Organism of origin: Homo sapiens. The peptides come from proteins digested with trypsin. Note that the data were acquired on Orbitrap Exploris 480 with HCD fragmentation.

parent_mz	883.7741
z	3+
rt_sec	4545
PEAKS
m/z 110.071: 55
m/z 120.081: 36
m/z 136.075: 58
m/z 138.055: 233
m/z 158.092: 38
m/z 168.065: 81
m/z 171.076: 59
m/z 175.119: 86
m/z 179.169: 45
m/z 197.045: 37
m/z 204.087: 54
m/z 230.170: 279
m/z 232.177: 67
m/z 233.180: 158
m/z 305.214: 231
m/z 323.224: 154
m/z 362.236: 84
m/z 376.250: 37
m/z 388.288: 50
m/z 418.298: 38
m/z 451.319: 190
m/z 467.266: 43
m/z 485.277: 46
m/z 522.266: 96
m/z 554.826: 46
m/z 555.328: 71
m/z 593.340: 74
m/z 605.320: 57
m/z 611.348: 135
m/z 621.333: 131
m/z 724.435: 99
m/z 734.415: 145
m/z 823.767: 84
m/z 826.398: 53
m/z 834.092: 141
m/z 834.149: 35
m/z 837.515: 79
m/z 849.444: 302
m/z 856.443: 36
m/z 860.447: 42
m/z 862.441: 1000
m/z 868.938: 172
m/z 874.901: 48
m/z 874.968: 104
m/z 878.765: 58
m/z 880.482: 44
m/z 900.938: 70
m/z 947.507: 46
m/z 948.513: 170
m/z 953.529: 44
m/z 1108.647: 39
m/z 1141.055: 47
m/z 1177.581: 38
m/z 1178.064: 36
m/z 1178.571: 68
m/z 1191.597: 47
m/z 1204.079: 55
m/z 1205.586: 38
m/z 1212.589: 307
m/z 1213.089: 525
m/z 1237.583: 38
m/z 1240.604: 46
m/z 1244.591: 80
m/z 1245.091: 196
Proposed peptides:
  [+304.2071]-GC[+57.0215]VLDVC[+57.0215]M[+15.9949]GGGDRDILC[+57.0215]K[+304.2071] | 0.99
Precursor mass error: -1.3 ppm; Explained intensity: 43%; Bond coverage: 11 of 17; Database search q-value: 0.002; Source protein: IgGFc-binding protein (FCGBP, Q9Y6R7); Protein's organism: Homo sapiens; Stretches of unproven order: C7-D12, R13-D14
Labelled peaks: 305.214: intact tag; 362.236: b1+; 451.319: y1+; 522.266: b2+; 554.826: y6++; 593.340: a3+; 611.348: y2+; 621.333: b3+; 724.435: y3+; 734.415: b4+; 837.515: y4+; 849.444: b5+; 862.441: precursor-CH4SO+++; 868.938: y13-CH4SO++; 900.938: y13++; 948.513: b6+; 1108.647: y6+